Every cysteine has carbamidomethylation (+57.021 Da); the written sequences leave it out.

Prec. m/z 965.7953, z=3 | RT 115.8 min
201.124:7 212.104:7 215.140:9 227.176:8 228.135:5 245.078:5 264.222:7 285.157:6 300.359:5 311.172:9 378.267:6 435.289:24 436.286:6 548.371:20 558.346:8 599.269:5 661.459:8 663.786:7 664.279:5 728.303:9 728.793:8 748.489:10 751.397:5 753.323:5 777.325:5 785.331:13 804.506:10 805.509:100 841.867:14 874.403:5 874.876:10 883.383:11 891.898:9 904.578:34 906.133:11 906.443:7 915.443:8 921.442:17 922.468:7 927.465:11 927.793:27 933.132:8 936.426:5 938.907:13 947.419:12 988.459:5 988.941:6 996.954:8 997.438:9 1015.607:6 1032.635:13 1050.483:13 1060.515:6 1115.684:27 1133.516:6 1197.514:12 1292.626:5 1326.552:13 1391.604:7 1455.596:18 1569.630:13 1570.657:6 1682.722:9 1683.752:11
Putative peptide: ITNDAR(+6.02)EDEM(+15.99)EENLT(+79.97)QVGSILGNLK(+4.03), 99%
Elemental formula: C109[13C]6H190[2H]4N33O49PS; Monoisotopic mass: 2894.3614 Da; Precursor mass error: +0.9 ppm; Intensity explained: 70%; Cleavages seen: 17 of 24; Stretches of unproven order: I1-T2, N3-D8, L24-K25
Peaks accounted for:
264.222: y2
378.267: y3
435.289: y4
548.371: y5
661.459: y6
748.489: y7
805.509: y8
904.578: y9
1032.635: y10
215.140: b2
921.442: b8
1050.483: b9
1197.514: b10
599.269: b10^2+
1326.552: b11
663.786: b11^2+
1455.596: b12
728.303: b12^2+
1569.630: b13
785.331: b13^2+
1682.722: b14
841.867: b14^2+
1015.607: y10-NH3
1115.684: y11-H3PO4
558.346: y11-H3PO4^2+
311.172: b3-H2O
1133.516: b10-CH4SO
1391.604: b12-CH4SO
883.383: b15-H3PO4^2+
947.419: b16-H3PO4^2+
996.954: b17-H3PO4^2+
933.132: precursor-H3PO4^3+
201.124: int SI
227.176: int IL
228.135: int NL
245.078: int ED
285.157: int QVG

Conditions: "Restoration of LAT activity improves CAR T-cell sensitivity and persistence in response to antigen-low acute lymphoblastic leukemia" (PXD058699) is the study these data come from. The sample under study is from Homo sapiens. Recorded for this sample: strain: Jurkat (CD22BBz CAR clone) co-incubated with NALM6; material: cells; time: 15 min co-incubation; extract: phosphopeptides (TiO2 and Fe-NTA enrichment); fraction: high pH fraction 11. The protein sample was treated with trypsin for digestion. Instrument: Q Exactive HF-X; fragmentation: HCD.